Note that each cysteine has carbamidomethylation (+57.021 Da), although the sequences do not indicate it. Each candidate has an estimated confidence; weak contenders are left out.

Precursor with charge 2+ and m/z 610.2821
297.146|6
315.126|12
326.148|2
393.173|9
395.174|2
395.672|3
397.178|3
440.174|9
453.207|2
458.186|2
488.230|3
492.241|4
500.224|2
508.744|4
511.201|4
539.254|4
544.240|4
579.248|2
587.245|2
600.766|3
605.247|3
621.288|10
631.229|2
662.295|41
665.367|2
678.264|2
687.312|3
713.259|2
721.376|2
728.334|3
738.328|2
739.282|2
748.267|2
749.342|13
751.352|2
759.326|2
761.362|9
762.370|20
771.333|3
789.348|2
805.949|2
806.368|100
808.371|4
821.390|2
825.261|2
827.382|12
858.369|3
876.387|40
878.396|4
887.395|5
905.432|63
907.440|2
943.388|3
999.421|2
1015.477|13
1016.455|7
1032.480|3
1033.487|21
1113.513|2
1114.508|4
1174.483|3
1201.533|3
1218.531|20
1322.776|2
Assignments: b3 315.126 | y3 393.173 | y7-NH3^2+ 395.174 | b4-NH3 397.178 | b5-H2O 453.207 | y4 492.241 | y9-NH3^2+ 508.744 | y5 621.288 | y6 749.342 | y7-NH3 789.348 | y7 806.368 | b8 827.382 | y8 905.432 | y9-H2O 1015.477 | y9-NH3 1016.455 | y9 1033.487
Proposed peptide: DAQVGQEVDMK, secure
Elemental formula: C49H82N14O20S
Share of listed intensity explained: 52%
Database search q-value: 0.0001
Species: Periconia digitata
Precursor neutral mass: 1218.550 Da

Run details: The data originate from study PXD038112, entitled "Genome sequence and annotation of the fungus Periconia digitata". Species: Periconia digitata. Sample details: strain: Y3 (CNCM I-4278); material: mycelium. The digesting enzyme was trypsin. Measurements were performed with timsTOF Pro as the instrument.